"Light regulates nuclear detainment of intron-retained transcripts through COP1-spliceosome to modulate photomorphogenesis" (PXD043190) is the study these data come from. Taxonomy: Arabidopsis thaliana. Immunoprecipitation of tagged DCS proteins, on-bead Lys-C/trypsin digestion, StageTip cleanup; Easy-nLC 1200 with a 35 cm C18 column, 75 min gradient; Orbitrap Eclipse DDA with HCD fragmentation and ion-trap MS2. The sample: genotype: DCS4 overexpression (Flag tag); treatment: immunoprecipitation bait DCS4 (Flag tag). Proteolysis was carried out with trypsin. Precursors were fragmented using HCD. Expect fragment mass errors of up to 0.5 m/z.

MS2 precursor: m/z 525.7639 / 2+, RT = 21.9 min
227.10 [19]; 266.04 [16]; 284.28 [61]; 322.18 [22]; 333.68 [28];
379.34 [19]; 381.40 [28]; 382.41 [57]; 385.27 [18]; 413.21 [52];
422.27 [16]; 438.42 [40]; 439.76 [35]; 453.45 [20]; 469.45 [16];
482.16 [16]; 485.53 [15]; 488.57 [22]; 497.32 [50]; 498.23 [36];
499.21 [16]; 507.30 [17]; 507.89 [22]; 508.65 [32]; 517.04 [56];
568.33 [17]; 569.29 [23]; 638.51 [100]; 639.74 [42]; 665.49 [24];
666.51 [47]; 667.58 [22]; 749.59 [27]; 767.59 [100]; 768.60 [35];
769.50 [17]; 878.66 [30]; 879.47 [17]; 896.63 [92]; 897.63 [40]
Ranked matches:
* GPEEISGPHK - near certain
Modifications: none
Precursor error: -0.9 ppm
Bond coverage: 6 of 9
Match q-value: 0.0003
Neutral mass: 1049.513 Da
Assigned peaks: 284.28 = y_2 or b_3, 381.40 = y_3, 385.27 = a_4, 413.21 = b_4, 438.42 = y_4, 488.57 = y_9-H2O^2, 497.32 = y_9^2, 517.04 = parent-H2O^2, 638.51 = y_6, 749.59 = y_7-H2O or b_8-H2O, 767.59 = y_7, 768.60 = y_7 isotope, 896.63 = y_8, 897.63 = y_8 isotope